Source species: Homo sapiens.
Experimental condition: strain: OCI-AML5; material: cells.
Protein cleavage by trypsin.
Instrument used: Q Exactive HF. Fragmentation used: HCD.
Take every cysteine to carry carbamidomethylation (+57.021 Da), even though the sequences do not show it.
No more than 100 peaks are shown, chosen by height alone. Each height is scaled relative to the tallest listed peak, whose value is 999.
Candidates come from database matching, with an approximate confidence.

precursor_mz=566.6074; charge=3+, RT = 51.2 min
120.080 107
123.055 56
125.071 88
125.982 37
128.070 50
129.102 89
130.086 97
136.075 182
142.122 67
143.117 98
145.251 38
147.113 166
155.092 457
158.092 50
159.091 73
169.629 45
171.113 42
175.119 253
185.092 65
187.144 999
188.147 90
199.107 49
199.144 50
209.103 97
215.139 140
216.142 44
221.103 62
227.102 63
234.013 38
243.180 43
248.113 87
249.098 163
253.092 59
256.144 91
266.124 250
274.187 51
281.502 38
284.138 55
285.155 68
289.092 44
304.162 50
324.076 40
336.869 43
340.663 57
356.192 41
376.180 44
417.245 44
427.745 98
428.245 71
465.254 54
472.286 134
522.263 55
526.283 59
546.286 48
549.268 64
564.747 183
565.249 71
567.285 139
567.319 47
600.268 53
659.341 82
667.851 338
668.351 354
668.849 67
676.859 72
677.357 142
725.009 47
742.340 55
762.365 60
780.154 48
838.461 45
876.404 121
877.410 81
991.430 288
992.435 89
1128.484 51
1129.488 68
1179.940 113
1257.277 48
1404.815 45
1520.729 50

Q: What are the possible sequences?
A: TILGNAHDNSEELER
Confidence: 99%

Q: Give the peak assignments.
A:
* 158.09 = y1-NH3
* 175.12 = y1
* 187.14 = a2
* 188.15 = a2 isotope
* 215.14 = b2
* 216.14 = b2 isotope
* 285.16 = internal LGN
* 304.16 = y2
* 356.19 = internal LGNA
* 417.25 = y3
* 546.29 = y4
* 564.75 = y9++
* 565.25 = y9++ isotope
* 600.27 = y10++
* 742.34 = y13++
* 762.37 = y6
* 876.40 = y7
* 877.41 = y7 isotope
* 991.43 = y8
* 992.44 = y8 isotope
* 1128.48 = y9
* 1129.49 = y9 isotope

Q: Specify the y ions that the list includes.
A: y1, y2, y3, y4, y6, y7, y8, y9, y10 and y13.

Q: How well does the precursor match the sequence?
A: m/z calculated: 566.6078. Resulting error: -0.7 ppm.

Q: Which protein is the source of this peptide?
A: Serine/threonine-protein phosphatase 6 regulatory ankyrin repeat subunit B (ANKRD44, Q8N8A2), residues 488 to 502.